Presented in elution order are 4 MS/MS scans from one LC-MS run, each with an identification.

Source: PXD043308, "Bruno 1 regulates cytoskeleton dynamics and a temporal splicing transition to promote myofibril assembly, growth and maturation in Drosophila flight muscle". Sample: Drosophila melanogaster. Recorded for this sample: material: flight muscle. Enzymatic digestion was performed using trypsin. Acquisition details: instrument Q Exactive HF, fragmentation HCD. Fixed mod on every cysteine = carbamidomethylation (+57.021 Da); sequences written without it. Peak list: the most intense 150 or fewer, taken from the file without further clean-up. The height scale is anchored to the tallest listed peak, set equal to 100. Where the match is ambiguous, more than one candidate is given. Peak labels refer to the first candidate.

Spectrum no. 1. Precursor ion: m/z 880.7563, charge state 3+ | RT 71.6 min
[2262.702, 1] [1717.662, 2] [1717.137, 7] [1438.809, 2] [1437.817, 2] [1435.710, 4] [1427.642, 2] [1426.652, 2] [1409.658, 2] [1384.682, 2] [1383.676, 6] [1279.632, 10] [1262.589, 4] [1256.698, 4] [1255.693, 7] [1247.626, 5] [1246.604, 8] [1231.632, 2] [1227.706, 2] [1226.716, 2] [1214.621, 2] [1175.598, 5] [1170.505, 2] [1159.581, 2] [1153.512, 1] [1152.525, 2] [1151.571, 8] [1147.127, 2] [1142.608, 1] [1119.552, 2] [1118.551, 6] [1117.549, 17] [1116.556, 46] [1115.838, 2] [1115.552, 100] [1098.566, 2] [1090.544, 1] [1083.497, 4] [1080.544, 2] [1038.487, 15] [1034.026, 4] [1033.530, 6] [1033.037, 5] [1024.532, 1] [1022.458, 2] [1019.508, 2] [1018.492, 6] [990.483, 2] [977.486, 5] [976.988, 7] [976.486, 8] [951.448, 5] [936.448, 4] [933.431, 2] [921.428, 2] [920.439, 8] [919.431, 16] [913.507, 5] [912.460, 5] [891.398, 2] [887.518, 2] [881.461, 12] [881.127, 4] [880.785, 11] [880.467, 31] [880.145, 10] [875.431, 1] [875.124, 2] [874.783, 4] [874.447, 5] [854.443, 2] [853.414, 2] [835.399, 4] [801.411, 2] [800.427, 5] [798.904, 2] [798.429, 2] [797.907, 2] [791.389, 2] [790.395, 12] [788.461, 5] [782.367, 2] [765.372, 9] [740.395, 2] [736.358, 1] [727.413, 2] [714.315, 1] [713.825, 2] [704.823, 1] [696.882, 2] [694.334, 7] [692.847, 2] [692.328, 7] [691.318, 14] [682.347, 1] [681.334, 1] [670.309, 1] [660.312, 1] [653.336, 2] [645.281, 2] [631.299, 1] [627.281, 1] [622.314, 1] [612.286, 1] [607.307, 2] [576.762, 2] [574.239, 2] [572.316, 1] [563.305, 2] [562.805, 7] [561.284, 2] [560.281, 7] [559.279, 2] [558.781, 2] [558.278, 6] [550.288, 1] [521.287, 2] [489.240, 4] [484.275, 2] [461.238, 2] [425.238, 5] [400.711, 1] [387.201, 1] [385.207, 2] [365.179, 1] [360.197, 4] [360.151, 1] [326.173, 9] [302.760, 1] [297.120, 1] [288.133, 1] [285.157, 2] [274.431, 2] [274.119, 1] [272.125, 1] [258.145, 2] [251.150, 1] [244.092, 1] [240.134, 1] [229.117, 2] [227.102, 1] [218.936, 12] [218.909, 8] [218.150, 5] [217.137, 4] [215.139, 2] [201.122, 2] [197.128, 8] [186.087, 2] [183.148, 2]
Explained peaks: 360.197 y3 +NAR, 489.240 y4 +E, 560.281 y5 +A, 691.318 y6 +M, 790.395 y7 +V, 919.431 y8 +E, 1018.492 y9 +V, 1115.552 y10 +P, 558.278 y10++, 1214.621 y11 +V, 258.145 b3 +VGT, 653.336 b6 +FFT, 782.367 b7 +E, 853.414 b8 +A, 1083.497 b10 +TE, 1426.652 b14, 272.125 y5-NH3++, 921.428 y18-NH3++, 1262.589 y24-NH3++, 240.134 b3-H2O, 387.201 b4-H2O, 835.399 b8-H2O, 936.448 b9-H2O, 1152.525 b11-H2O, 186.087 int AN, 197.128 int VP, 201.122 int VE-CO, 229.117 int VE, 244.092 int EN, 285.157 int NAV, 326.173 int PVE, 425.238 int VPVE, 558.781 y10++ isotope, 559.279 y10++ 2nd isotope, 561.284 y5 isotope, 692.328 y6 isotope, 920.439 y8 isotope, 1116.556 y10 isotope
Candidate sequences:
  VGTFFTEATESANAVPVEVMAENAR - almost certain, 99%
Mods: none
Precursor error: -2.5 ppm
Cleavages seen: 14 of 24
From protein: Delta-1-pyrroline-5-carboxylate synthase (P5CS, Q9VNW6)

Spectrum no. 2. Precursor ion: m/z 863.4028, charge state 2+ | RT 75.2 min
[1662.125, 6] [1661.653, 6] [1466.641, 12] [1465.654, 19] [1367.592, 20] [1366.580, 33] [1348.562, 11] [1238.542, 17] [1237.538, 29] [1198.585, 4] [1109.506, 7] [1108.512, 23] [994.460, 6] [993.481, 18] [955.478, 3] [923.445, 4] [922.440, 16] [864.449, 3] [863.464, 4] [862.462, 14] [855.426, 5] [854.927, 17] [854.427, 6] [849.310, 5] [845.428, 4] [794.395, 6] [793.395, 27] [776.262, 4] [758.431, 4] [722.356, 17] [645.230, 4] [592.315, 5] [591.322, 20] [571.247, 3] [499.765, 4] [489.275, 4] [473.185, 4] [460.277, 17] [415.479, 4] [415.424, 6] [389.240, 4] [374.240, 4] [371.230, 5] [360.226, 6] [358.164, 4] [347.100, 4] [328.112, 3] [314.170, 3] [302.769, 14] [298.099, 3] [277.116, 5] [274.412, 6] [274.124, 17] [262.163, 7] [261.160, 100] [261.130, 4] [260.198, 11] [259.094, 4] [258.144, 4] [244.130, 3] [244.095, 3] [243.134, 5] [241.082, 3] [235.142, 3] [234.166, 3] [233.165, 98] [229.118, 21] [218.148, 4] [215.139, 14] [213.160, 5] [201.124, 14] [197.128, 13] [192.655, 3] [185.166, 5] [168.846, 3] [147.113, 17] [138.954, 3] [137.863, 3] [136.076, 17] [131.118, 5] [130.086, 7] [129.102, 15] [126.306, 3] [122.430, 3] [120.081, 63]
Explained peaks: 147.113 y1 +K, 260.198 y2 +L, 389.240 y3 +E, 460.277 y4 +A, 591.322 y5 +M, 722.356 y6 +M, 793.395 y7 +A, 922.440 y8 +E, 993.481 y9 +A, 1108.512 y10 +D, 1237.538 y11 +E, 1366.580 y12 +E, 1465.654 y13 +V, 261.160 b2 +FL, 360.226 b3 +V, 489.275 b4 +E, 129.102 y1-H2O, 130.086 y1-NH3, 371.230 y3-H2O, 1348.562 y12-H2O, 233.165 a2, 185.166 int LV-CO, 201.124 int VE-CO, 213.160 int LV, 215.139 int EL-CO, 229.118 int VE, 241.082 int EE-H2O, 243.134 int EL, 259.094 int EE, 314.170 int AEL, 473.185 int VEED, 120.081 imm F, 234.166 a2 isotope, 262.163 b2 isotope, 794.395 y7 isotope, 923.445 y8 isotope, 1109.506 y10 isotope, 1238.542 y11 isotope, 1367.592 y12 isotope
Candidate sequences:
  FLVEEDAEAMMAELK - highly likely, 90%
Mods: none
Precursor error: -5.2 ppm
Cleavages seen: 13 of 14
From protein: Troponin C, isoform 1 (TpnC41C, P47947)

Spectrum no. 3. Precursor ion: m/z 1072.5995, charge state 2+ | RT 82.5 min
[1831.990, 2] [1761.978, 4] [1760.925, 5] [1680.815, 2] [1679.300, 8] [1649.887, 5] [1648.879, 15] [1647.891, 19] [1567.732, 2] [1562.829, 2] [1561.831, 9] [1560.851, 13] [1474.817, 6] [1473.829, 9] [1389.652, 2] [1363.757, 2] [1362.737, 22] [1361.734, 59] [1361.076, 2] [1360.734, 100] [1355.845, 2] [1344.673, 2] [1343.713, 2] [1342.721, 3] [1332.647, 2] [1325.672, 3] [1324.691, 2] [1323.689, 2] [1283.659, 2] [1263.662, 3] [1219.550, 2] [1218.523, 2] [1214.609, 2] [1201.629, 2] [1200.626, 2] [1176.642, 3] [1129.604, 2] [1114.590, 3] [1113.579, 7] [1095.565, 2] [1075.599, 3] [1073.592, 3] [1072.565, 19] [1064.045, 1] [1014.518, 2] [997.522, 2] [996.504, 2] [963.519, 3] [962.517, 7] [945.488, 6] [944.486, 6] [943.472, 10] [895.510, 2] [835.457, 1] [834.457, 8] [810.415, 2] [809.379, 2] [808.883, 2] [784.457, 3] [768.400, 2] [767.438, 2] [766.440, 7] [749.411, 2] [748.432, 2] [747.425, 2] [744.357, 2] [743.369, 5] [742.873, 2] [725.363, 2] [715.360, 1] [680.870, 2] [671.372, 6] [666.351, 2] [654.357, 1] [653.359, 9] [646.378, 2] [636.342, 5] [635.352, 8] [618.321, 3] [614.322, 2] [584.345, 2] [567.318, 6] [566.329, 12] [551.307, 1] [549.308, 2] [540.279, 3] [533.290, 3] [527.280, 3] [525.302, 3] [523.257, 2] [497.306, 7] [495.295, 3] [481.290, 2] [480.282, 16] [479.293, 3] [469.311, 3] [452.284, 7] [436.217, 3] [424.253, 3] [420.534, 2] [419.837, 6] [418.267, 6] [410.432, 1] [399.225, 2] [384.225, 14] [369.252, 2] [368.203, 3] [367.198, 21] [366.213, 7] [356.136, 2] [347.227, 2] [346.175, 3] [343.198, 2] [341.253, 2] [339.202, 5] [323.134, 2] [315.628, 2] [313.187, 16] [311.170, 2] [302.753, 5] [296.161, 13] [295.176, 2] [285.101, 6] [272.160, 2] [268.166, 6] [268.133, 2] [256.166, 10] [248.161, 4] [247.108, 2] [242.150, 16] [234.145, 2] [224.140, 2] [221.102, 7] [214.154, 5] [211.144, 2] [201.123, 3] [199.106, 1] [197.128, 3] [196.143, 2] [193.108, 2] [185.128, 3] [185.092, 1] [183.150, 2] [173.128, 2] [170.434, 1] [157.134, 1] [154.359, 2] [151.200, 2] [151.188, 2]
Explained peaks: 248.161 y2 +TK, 347.227 y3 +V, 418.267 y4 +A, 533.290 y5 +D, 646.378 y6 +L, 747.425 y7 +T, 834.457 y8 +S, 962.517 y9 +Q, 1075.599 y10 +I, 1176.642 y11 +T, 1360.734 y13 +PS, 680.870 y13++, 1473.829 y14 +L, 1560.851 y15 +S, 1647.891 y16 +S, 1831.990 y18 +AL, 242.150 b2 +QL, 313.187 b3 +A, 384.225 b4 +A, 497.306 b5 +L, 584.345 b6 +S, 671.372 b7 +S, 784.457 b8 +L, 945.488 y9-NH3, 1342.721 y13-H2O, 224.140 b2-H2O, 295.176 b3-H2O, 296.161 b3-NH3, 366.213 b4-H2O, 367.198 b4-NH3, 479.293 b5-H2O, 480.282 b5-NH3, 566.329 b6-H2O, 567.318 b6-NH3, 653.359 b7-H2O, 766.440 b8-H2O, 214.154 a2, 469.311 a5, 157.134 int LA-CO, 173.128 int LS-CO, 183.150 int LP-CO, 185.092 int PS, 185.128 int LA, 201.123 int LS, 211.144 int LP, 256.166 int LAA, 272.160 int ALS, 343.198 int TIQ, 369.252 int LAAL, 399.225 int LPST, 527.280 int PSTIQ, 368.203 b4-NH3 isotope, 481.290 b5-NH3 isotope, 654.357 b7-H2O isotope, 748.432 y7 isotope, 767.438 b8-H2O isotope, 835.457 y8 isotope, 963.519 y9 isotope, 1343.713 y13-H2O isotope, 1361.734 y13 isotope, 1362.737 y13 2nd isotope
Candidate sequences:
  QLAALSSLPSTIQSTLDAVTK - almost certain, 99%
Mods: none
Precursor error: +5.1 ppm
Cleavages seen: 17 of 20

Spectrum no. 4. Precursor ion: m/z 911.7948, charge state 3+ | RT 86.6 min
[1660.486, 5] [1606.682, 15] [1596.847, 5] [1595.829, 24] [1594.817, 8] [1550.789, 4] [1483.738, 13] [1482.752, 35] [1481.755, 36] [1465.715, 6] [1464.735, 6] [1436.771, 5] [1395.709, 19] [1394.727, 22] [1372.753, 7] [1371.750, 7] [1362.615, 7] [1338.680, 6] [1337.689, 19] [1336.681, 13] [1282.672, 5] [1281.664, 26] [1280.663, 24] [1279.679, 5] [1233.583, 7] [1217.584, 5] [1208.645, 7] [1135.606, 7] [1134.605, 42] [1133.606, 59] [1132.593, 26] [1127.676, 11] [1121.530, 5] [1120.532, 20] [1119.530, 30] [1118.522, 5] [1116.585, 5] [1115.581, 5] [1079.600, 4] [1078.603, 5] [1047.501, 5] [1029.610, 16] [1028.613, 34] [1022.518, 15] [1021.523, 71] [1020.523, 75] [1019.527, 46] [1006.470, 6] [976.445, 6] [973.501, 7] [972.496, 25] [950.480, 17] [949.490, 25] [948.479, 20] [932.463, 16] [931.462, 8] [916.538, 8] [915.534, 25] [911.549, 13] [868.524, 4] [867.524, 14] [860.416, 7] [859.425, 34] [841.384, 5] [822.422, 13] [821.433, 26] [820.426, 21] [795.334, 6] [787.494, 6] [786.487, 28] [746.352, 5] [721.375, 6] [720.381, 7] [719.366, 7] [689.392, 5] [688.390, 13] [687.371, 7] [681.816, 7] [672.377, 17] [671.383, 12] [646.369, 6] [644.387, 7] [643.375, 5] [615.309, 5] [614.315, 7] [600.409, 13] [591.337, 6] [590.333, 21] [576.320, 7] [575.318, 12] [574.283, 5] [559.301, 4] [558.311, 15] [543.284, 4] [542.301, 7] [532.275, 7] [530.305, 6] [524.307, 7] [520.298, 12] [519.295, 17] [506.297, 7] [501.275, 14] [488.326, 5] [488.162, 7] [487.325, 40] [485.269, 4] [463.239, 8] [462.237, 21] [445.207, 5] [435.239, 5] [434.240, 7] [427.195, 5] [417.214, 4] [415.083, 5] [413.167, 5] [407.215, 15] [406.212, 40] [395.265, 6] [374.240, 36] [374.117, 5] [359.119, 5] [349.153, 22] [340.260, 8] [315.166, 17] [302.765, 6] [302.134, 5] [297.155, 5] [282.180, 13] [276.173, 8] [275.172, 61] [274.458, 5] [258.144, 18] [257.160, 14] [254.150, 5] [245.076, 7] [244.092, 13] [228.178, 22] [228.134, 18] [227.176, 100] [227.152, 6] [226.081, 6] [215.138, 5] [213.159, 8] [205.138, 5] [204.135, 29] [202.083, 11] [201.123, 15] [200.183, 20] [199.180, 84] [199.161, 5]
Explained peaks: 275.172 y2 +QK, 374.240 y3 +V, 487.325 y4 +L, 600.409 y5 +L, 786.487 y6 +W, 915.534 y7 +E, 1028.613 y8 +L, 1127.676 y9 +V, 1371.750 y11 +DE, 282.180 b3 +IPA, 395.265 b4 +L, 687.371 b6 +YE, 859.425 b8 +GD, 972.496 b9 +L, 1119.530 b10 +M[Oxidation], 1233.583 b11 +N, 1362.615 b12 +E, 1606.682 b14 +DE, 257.160 y2-H2O, 258.144 y2-NH3, 506.297 y8-NH3++, 1217.584 y20-H2O++, 359.119 int NED, 374.117 int EDE, 488.162 int NEDE, 542.301 int LEWL, 574.283 int PALYE, 276.173 y2 isotope, 488.326 y4 isotope, 787.494 y6 isotope, 916.538 y7 isotope, 973.501 b9 isotope, 1029.610 y8 isotope, 1120.532 b10 isotope, 1121.530 b10 2nd isotope, 1372.753 y11 isotope
Candidate sequences:
  IPALYEGDLM[Oxidation]NEDEVLEWLLVQK - highly likely, 95%
Mods: oxidation on M10
Precursor error: +0.3 ppm
Cleavages seen: 16 of 22
From protein: Hulk, isoform F (hlk, E1JGY6)
Probable co-eluting peptide: ILLSNFLAQTEALMAGK, 2+, precursor 910.51. Ions: 204.135 y2, 227.176 b2, 340.260 b3, 406.212 y4, 519.295 y5, 590.333 y6, 820.426 y8, 948.479 y9, 1279.679 y12